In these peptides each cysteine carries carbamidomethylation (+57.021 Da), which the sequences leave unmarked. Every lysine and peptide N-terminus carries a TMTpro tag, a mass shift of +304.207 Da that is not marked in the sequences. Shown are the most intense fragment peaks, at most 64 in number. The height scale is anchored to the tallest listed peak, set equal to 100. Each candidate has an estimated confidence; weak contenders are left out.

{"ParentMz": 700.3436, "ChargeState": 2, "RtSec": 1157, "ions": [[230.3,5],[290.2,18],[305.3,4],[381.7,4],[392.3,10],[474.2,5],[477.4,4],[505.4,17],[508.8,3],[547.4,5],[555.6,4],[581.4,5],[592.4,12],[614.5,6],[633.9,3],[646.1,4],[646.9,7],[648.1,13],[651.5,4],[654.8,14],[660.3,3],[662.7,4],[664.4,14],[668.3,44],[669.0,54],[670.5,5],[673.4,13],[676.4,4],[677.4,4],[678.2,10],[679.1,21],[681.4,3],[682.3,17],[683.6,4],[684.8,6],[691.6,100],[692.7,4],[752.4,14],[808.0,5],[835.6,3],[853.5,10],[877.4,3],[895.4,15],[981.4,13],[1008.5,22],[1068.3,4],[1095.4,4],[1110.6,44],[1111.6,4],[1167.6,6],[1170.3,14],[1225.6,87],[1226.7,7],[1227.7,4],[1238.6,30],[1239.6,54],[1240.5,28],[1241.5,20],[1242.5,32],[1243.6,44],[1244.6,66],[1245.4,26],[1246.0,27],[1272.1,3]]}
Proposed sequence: SLSCTQEDR
Conf.: confident
Molecular formula: C49[13C]7H95N15[15N]2O22S
Error: -0.5 ppm
Explained intensity: 36%
Bonds covered: 7 of 8
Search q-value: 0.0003
Source protein: Sodium/hydrogen exchanger 7 (SLC9A7, Q96T83)
Observed mass: 1398.673 Da
Order taken from the database: Q6-E7
Peak assignments:
290.2 → y2
392.3 → b1
477.4 → a2
505.4 → b2
547.4 → y4
592.4 → b3
691.6 → p-H2O²⁺
752.4 → b4
835.6 → b5-H2O
853.5 → b5
877.4 → y7-H2O
895.4 → y7
1008.5 → y8
1110.6 → b7
1111.6 → b7 iso1
1225.6 → b8
1226.7 → b8 iso1

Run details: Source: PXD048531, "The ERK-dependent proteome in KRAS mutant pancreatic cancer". Source species: Homo sapiens. Recorded for this sample: material: cultured cells; health: pancreatic ductal adenocarcinoma (KRAS mutant); extract: total peptides (global proteome); multiplexed conditions: SCH772984 1 uM vs vehicle (DMSO), 1 h and 24 h; fraction: 8. Digested with trypsin. Acquisition: CID on Orbitrap Fusion Lumos. MS2 resolution: low (0.5 m/z tolerance).